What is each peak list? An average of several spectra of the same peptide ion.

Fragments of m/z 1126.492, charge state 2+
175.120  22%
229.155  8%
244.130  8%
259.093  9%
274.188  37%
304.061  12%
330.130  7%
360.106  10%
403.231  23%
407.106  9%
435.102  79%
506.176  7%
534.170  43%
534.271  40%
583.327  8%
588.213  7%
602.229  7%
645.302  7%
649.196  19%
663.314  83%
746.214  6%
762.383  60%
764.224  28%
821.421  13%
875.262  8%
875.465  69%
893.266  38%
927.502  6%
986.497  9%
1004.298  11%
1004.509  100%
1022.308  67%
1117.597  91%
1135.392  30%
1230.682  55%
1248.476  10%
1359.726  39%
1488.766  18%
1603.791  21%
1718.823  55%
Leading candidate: (+27.99)-C(+57.02)DMVDDEELLELVEMEVR [near certain, 99%]
Modified residues: formylation on the N-terminus and carbamidomethylation on C1
Formula: C92H150N22O37S3
Calculated monoisotopic mass: 2250.9694 Da
Bonds covered: 16 of 17
Residues whose order the peaks leave open: C1-D2
Marked peaks:
175.120  22% = y1
229.155  8% = ?
244.130  8% = ?
259.093  9% = internal EE
274.188  37% = y2
304.061  12% = b2
330.130  7% = internal VDD
360.106  10% = internal DDE
403.231  23% = y3
407.106  9% = a3
435.102  79% = b3
506.176  7% = a4
534.170  43% = b4
534.271  40% = y4
583.327  8% = ?
588.213  7% = ?
602.229  7% = ?
645.302  7% = y5-H2O
649.196  19% = b5
663.314  83% = y5
746.214  6% = b6-H2O
762.383  60% = y6
764.224  28% = b6
821.421  13% = ?
875.262  8% = b7-H2O
875.465  69% = y7
893.266  38% = b7
927.502  6% = ?
986.497  9% = y8-H2O
1004.298  11% = b8-H2O
1004.509  100% = y8
1022.308  67% = b8
1117.597  91% = y9
1135.392  30% = b9
1230.682  55% = y10
1248.476  10% = b10
1359.726  39% = y11
1488.766  18% = y12
1603.791  21% = y13
1718.823  55% = y14

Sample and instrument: Material from Escherichia coli was analysed. The method of fragmentation was HCD.